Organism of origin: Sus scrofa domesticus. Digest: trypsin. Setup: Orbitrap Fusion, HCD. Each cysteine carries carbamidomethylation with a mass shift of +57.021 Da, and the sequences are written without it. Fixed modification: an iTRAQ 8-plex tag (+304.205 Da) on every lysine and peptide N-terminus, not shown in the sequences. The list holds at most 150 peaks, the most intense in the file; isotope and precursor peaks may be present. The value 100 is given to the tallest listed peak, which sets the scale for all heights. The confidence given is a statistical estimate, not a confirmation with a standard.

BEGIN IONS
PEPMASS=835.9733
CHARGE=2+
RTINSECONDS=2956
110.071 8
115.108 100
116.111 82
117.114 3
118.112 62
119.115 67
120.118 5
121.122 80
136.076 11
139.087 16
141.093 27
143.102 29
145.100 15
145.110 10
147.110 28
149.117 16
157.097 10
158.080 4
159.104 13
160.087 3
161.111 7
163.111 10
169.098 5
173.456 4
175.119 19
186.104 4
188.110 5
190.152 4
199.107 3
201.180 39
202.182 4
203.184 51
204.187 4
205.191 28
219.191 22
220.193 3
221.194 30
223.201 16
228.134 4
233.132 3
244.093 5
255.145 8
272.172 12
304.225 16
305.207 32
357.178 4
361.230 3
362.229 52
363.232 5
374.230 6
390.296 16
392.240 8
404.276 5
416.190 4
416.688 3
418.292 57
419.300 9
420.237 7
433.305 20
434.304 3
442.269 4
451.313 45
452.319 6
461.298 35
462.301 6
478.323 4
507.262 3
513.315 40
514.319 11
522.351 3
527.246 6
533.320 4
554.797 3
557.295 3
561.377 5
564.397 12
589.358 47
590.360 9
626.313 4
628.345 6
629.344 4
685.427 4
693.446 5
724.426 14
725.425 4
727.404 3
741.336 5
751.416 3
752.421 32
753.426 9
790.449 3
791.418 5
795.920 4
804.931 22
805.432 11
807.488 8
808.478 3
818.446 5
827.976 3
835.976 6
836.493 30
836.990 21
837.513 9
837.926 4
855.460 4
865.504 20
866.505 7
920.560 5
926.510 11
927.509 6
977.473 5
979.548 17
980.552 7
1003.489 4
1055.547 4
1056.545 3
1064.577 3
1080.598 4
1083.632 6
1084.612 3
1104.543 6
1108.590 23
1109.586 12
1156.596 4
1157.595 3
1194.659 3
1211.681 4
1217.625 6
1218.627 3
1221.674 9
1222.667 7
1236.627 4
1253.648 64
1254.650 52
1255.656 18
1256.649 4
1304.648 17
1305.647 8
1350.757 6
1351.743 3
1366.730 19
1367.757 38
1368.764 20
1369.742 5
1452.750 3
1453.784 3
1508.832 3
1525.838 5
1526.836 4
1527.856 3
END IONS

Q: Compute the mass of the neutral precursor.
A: 1669.932 Da, from (m/z − 1.00728) × 2.

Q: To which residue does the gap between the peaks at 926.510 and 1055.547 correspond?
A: Subtraction gives 129.037, which matches the residue mass of glutamate (E) (129.043).

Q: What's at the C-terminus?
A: It is arginine (R).

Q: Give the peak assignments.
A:
y1	175.119
y2	272.172
y4	513.315
y5	628.345
y6	727.404
y8	926.510
y9	1055.547
y10	1156.596
y11	1253.648
b1	418.292
y2-NH3	255.145
y11-NH3	1236.627
prec++	835.976
reporter	115.108
reporter	116.111
reporter	117.114
reporter	118.112
reporter	119.115
reporter	120.118
reporter	121.122
b1 13C	419.300
y4 13C	514.319
y5 13C	629.344
y8 13C	927.509
y9 13C	1056.545
y10 13C	1157.595
y11 13C	1254.650
y11 13C2	1255.656
y11 13C3	1256.649

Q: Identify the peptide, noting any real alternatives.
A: LPTEAQVDLQPR (near certain, 99%)